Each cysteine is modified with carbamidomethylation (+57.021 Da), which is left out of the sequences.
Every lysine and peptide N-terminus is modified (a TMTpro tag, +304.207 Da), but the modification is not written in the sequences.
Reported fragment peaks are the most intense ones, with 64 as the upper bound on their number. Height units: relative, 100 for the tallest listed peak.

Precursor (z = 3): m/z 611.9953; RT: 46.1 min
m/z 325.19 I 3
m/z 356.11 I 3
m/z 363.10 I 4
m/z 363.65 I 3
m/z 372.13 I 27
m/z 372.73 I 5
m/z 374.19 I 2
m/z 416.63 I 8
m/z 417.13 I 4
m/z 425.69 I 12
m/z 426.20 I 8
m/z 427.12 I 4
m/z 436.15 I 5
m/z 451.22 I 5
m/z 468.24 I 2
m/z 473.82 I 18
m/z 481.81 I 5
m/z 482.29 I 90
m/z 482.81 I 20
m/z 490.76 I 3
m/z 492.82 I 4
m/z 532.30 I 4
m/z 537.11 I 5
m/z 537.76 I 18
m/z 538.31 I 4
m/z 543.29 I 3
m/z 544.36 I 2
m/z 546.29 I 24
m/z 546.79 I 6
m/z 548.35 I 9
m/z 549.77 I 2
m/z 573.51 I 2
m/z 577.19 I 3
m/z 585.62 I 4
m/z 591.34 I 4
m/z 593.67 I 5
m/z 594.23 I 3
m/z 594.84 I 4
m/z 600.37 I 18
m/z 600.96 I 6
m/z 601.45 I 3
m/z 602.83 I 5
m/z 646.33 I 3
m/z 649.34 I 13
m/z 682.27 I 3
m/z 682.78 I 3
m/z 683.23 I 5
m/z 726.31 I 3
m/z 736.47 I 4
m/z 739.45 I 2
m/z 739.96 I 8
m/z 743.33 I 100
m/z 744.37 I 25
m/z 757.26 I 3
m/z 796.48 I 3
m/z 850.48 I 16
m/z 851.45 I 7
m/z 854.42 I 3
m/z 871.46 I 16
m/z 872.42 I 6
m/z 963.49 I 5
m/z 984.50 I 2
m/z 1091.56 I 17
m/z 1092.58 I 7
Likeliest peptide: GSVTSNLQPNGTAQR (99%)
Mods: only the fixed ones
Chemical formula: C69[13C]7H129N23[15N]2O27
Mass error: -1.3 ppm
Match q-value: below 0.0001
Order taken from the database: G1-V3, G11-T12, A13-R15
Fragment matches: 374.19 (y3), 532.30 (y5), 646.33 (y6), 743.33 (y7), 372.13 (y7++), 871.46 (y8), 984.50 (y9), 492.82 (y9++), 549.77 (y10++), 548.35 (b3), 649.34 (b4), 736.47 (b5), 850.48 (b6), 425.69 (b6++), 963.49 (b7), 482.29 (b7++), 1091.56 (b8), 546.29 (b8++), 537.76 (b8-H2O++ or b8-NH3++), 744.37 (y7 M+1), 851.45 (b6 M+1), 872.42 (y8 M+1), 1092.58 (b8 M+1)

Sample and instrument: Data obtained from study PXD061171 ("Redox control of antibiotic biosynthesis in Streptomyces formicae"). Origin (species): Streptomyces formicae. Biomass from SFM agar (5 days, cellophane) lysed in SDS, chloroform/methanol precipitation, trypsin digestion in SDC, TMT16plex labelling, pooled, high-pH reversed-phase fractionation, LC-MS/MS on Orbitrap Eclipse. The sample: material: whole-cell biomass; medium: SFM agar; time: 5 days growth. Digestion of the proteins employed trypsin. Fragmentation by CID; spectra measured on Orbitrap Eclipse. Fragment tolerance: 0.5 m/z.